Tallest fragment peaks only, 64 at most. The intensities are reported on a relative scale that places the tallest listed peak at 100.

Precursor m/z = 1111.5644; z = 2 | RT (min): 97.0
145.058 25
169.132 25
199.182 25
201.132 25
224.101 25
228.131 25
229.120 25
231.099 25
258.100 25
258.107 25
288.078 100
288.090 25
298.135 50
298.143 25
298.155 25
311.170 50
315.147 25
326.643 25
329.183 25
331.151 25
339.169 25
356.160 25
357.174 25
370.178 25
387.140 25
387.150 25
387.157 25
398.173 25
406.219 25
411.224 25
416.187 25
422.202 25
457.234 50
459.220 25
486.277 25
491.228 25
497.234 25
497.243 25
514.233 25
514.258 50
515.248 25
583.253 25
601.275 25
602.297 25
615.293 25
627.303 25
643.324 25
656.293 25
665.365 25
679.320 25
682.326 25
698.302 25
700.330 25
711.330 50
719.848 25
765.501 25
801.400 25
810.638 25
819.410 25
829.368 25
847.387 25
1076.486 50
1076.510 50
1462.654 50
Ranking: {"EGAVTGGAGFTGAVGDDLIDSIIS": "tentative, 55%", "something unlisted": "tentative, 45%"}
Precursor neutral mass: 2221.114 Da
Interpreted peaks: b13 = 1076.510 | b17 = 1462.654 | b3 = 258.107 | a4 = 329.183 | b4-H2O = 339.169 | b4 = 357.174 | b6-H2O = 497.234 | b6 = 515.248 | b9-H2O = 682.326 | b9 = 700.330 | b10 = 847.387

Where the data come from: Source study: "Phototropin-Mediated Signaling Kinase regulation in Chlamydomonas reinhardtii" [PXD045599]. The biological material was derived from Chlamydomonas reinhardtii. Phosphoproteomics of Chlamydomonas reinhardtii wild type and phototropin mutant cells to find kinases in the phototropin signaling pathway. Cells were dark acclimated and then exposed to blue light. Peptides were produced with trypsin as the protease. Instrument: TripleTOF 5600.